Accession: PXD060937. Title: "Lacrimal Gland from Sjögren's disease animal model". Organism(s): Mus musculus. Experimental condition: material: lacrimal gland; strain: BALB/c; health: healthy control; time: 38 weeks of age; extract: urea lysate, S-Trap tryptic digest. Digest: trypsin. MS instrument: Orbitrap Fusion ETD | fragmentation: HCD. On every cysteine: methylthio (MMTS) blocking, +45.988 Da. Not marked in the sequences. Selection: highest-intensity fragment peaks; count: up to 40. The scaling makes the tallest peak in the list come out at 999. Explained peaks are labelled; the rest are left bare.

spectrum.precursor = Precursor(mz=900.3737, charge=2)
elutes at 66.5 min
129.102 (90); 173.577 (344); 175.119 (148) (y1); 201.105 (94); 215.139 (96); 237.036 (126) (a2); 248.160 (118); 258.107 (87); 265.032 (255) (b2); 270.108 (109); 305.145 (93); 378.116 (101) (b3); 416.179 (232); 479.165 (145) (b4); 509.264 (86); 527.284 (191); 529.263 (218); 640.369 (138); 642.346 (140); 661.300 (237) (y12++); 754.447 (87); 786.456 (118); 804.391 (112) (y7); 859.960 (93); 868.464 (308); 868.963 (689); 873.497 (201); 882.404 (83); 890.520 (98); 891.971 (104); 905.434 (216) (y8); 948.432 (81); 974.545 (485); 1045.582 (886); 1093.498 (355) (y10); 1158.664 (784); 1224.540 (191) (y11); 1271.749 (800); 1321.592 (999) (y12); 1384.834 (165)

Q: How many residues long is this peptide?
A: 16 amino acid residues.

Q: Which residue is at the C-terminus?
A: Arginine, R.

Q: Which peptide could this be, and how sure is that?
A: DCLTPMGMTSENVAER (near certain)

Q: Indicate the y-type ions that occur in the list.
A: y1, y7, y8, y10, y11 and y12.

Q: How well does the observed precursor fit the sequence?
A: The m/z calculates to 900.3752, so the error is -1.6 ppm.

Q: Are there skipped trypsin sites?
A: Missed sites: 0.

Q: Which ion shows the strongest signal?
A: m/z 1321.592 is y12: the last 12 residues (PMGMTSENVAER), charge 1+.